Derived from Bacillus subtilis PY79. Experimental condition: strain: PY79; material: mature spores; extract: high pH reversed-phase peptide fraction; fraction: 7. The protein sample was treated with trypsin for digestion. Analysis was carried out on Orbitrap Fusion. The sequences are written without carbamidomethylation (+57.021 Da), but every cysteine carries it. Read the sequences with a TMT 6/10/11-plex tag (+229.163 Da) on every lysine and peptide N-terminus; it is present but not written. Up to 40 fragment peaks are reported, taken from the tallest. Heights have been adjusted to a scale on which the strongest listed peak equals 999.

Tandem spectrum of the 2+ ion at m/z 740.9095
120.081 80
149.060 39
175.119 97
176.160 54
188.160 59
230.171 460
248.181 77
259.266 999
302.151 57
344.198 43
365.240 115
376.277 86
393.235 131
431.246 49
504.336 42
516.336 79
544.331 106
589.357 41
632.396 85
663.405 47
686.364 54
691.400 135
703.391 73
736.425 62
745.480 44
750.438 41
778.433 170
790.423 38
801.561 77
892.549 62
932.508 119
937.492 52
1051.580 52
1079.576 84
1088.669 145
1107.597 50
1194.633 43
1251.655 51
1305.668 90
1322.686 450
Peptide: GSGLFSPGFVQR, almost certain, 99%
Share of listed intensity explained: 41%
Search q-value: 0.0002
Species: Bacillus subtilis
Precursor neutral mass: 1479.804 Da
Order taken from the database: P7-G8, V10-Q11
Assigned peaks:
- Imm-F, 120.08
- y(1), 175.12
- whole tag, 230.17
- internal PGF, 302.15
- b(3), 431.25
- a(4), 516.34
- b(4), 544.33
- a(5), 663.41
- y(6)-NH3, 686.36
- b(5), 691.40
- y(6), 703.39
- a(6), 750.44
- b(6), 778.43
- y(7), 790.42
- b(8), 932.51
- y(8), 937.49
- a(9), 1051.58
- b(9), 1079.58
- y(10), 1107.60
- y(11), 1194.63